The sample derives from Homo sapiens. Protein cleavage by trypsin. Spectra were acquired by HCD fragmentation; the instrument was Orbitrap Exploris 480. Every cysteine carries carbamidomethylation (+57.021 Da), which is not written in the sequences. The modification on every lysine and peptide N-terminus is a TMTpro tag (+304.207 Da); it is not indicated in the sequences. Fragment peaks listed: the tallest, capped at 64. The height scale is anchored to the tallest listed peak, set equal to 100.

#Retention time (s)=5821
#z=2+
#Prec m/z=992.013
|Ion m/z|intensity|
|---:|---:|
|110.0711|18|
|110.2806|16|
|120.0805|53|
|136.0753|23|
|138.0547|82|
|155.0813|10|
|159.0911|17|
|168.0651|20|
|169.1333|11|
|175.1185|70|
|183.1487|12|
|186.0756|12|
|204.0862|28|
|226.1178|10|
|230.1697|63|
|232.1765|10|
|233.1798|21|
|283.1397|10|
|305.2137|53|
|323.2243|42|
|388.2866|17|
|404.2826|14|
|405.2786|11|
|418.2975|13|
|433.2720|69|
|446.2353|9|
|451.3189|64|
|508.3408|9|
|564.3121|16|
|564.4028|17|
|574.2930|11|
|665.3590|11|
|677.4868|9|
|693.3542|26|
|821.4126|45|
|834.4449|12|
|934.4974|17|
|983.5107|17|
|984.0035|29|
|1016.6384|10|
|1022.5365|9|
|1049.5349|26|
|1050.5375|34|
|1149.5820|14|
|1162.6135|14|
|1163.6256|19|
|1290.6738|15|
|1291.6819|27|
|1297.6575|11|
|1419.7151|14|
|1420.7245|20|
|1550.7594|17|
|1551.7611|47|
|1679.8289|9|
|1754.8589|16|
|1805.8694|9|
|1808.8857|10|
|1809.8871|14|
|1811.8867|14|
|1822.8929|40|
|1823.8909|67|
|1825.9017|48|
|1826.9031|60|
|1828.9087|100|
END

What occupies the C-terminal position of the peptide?
Arginine, R.

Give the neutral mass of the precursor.
1982.011 Da, i.e. (m/z − 1.00728) × 2.

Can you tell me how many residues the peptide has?
Length: 14 residues.

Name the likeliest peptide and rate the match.
  QMEQISQFLQAAER, 99%

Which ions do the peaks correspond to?
175.1185 y1, 446.2353 y4, 574.2930 y5, 834.4449 y7, 1049.5349 y9, 1162.6135 y10, 1290.6738 y11, 1419.7151 y12, 1550.7594 y13, 433.2720 b1, 564.3121 b2, 693.3542 b3, 821.4126 b4, 934.4974 b5, 1149.5820 b7, 405.2786 a1, 665.3590 a3, 983.5107 precursor-17^2+, 120.0805 imm F, 305.2137 whole tag, 1050.5375 y9 13C, 1163.6256 y10 13C, 1420.7245 y12 13C

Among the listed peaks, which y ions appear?
y1, y4, y5, y7, y9, y10, y11, y12 and y13.

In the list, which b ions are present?
b1, b2, b3, b4, b5 and b7.

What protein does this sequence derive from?
Transgelin-2 (TAGLN2, P37802), residues 89 to 102.

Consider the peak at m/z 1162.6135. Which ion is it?
It is y10 at m/z 1162.6135: the last 10 residues (ISQFLQAAER), charge 1+.